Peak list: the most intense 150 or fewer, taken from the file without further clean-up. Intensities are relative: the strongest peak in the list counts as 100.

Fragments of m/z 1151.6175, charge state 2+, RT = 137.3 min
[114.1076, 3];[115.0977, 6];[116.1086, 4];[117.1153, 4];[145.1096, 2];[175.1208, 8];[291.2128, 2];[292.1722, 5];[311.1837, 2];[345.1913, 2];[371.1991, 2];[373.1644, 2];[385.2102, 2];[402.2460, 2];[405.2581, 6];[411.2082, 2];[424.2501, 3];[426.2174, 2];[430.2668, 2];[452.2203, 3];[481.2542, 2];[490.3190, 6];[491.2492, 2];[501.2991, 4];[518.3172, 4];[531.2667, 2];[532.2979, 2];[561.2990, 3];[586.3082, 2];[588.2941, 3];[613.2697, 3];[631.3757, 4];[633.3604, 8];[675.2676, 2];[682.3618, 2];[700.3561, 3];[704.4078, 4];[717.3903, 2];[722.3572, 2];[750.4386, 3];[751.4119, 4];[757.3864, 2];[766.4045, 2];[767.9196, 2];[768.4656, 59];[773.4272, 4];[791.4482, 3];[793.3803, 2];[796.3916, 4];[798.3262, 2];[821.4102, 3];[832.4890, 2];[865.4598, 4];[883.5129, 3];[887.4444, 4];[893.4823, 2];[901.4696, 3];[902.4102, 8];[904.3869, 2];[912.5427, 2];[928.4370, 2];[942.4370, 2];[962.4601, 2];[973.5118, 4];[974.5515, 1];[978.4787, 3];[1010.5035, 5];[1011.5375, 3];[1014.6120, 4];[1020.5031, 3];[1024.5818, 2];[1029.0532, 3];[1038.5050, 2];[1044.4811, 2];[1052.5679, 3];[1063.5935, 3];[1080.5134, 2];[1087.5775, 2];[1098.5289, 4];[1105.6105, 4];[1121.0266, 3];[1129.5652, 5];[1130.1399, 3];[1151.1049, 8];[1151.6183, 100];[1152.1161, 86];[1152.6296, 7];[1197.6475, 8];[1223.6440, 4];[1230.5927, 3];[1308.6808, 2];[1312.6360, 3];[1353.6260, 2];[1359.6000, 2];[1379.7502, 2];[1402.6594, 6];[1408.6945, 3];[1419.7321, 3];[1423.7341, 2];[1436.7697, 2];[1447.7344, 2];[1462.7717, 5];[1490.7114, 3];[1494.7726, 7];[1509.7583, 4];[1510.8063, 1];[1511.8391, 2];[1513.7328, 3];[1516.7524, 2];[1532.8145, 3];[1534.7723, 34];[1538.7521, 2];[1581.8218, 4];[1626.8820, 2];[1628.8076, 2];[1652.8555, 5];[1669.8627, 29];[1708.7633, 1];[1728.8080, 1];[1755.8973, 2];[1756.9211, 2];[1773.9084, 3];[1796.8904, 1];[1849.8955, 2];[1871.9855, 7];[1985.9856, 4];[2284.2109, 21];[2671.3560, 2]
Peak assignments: y1 +R (175.1208), y8 (768.4656), y9 +D (883.5129), y10 +Q (1011.5375), y11 +W (1197.6475), y16 (1669.8627), b1 +(+144.10)-F (292.1722), b2 +L (405.2581), b4 +LD (633.3604), b5 +A (704.4078), b6 +S (791.4482), b9 +GTR (1105.6105), b11 +WQ (1419.7321), b12 +D (1534.7723), b13(2+) +G (796.3916), b15(2+) +PL (901.4696), b18(2+) +AIA (1029.0532), y13-18 (1436.7697), y14-17 (1494.7726), y15-17 (1581.8218), y16-17 (1652.8555), b6-18 (773.4272), b9-18 (1087.5775), b12-18 (1516.7524), precursor(2+) (1151.6183), whole tag (145.1096), tag reporter (114.1076), tag reporter (116.1086), tag reporter (117.1153), precursor(2+) M+1 (1152.1161)
ID: (+144.10)-FLLDASGTRWQDGPLAIAAR, probability 99%
Mods: an iTRAQ 4-plex tag on the N-terminus
Precursor error: -6.4 ppm
Bond coverage: 13 of 19

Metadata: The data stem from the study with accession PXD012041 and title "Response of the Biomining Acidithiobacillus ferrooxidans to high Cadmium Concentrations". The biological source of the sample is Acidithiobacillus ferrooxidans ATCC 53993. Cells washed, sonicated; proteins precipitated, reduced (TCEP), alkylated (MMTS), trypsin-digested, iTRAQ 4-plex labelled (114 control, 115 adapted 100 mM CdSO4, 116 75 mM CdSO4 shock), pooled; nanoLC C18 250 min gradient, TripleTOF 5600 IDA. Sample conditions: strain: ATCC 53993; material: cells; itraq mix: control (114), adapted to 100 mM CdSO4 (115), 60 min shock in 75 mM CdSO4 (116). Proteolysis was carried out with trypsin. Mass spectrometer: TripleTOF 5600.